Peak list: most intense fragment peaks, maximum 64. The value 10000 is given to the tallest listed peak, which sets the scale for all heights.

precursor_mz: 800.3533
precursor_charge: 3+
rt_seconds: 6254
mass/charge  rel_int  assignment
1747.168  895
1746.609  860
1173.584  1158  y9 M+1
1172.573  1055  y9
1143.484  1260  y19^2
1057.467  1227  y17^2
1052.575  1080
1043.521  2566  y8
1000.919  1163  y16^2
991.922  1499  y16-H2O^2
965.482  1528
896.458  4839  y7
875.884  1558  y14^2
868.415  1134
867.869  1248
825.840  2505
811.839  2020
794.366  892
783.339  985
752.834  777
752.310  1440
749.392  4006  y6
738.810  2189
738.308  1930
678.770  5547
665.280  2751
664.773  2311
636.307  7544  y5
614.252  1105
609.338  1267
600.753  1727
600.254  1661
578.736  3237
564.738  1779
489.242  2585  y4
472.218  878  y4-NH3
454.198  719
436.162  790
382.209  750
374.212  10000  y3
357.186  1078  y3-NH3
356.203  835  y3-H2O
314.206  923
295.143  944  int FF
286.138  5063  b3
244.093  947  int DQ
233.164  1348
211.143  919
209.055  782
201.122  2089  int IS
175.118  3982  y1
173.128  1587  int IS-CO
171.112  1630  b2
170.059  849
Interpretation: LGDISYWGPEAEFFIFDQAR, carrying a calcium ion in place of two protons (+37.947 Da) at an undetermined site
ID confidence: 0.90
Protein: Glutamine synthetase (glnA, A0A0K2G9R8)
Organism: Nitrospira moscoviensis

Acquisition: This sample is of Nitrospira moscoviensis origin. The digestion used trypsin. Analysis was carried out on Q Exactive.